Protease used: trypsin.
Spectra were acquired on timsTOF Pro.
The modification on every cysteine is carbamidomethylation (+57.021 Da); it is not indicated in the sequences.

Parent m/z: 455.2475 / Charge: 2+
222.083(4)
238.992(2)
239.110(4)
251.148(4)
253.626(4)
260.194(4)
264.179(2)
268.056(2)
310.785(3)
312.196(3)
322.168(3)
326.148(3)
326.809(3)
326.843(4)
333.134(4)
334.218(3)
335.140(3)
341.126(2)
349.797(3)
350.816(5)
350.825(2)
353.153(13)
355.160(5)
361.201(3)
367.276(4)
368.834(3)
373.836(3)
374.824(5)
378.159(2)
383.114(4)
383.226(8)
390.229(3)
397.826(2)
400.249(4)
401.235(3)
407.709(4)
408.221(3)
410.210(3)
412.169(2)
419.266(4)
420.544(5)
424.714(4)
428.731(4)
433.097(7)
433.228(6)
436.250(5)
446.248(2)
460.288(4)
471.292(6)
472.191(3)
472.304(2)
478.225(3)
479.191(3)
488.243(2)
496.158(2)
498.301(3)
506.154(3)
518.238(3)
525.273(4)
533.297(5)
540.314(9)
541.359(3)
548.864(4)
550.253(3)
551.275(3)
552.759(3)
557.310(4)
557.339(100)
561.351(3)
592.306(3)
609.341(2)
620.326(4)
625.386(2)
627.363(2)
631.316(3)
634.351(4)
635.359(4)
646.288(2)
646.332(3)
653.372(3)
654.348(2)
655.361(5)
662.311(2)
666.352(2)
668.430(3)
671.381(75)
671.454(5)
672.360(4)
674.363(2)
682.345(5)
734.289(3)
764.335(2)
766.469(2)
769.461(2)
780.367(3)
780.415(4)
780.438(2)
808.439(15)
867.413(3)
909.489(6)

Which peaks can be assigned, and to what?
460.288 -> y4, 557.339 -> y5, 671.381 -> y6, 808.439 -> y7, 239.110 -> b2, 353.153 -> b3, 540.314 -> y5-NH3, 653.372 -> y6-H2O, 654.348 -> y6-NH3, 646.332 -> b6-H2O, 446.248 -> prec-H2O^2, 909.489 -> prec, 383.226 -> int(PTLA)

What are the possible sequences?
THNPTLAR, probability 95%

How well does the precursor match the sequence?
The calculated m/z is 455.2487, so the error is -2.6 ppm.

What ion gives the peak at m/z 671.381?
That peak, m/z 671.381, is y6: the last 6 residues (NPTLAR), charge 1+.